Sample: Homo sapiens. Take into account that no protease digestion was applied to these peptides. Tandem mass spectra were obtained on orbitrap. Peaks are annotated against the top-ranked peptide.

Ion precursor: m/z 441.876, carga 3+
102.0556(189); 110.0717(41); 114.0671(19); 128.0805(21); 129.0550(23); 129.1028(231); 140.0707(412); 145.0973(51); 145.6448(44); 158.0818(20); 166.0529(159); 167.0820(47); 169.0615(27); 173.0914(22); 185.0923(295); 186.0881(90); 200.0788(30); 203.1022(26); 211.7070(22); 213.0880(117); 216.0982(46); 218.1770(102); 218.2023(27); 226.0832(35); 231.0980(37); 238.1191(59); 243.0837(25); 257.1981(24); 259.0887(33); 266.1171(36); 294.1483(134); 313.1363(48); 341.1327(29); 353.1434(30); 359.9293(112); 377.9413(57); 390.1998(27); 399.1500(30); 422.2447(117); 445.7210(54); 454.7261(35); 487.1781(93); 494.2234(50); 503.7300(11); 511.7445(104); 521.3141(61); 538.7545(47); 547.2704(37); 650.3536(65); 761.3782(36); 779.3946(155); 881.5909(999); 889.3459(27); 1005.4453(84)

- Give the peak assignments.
  166.0529	y1
294.1483	y2
422.2447	y3
521.3141	y4
650.3536	y5
779.3946	y6
390.1998	y6++
454.7261	y7++
511.7445	y8++
547.2704	y9++
231.0980	b2
761.3782	y6-H2O
445.7210	y7-H2O++
1005.4453	y8-NH3
538.7545	y9-NH3++
213.0880	b2-H2O
399.1500	b4-NH3
102.0556	a1
203.1022	a2

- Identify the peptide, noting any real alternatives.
  1) ETANEEEVKKM[Oxidation] | 99%

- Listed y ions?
  y1, y2, y3, y4, y5, y6, y7, y8 and y9.

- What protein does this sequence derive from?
  ATP-binding cassette sub-family E member 1 (ABCE1, P61221), residues 335 to 345.

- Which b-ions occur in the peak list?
  b2.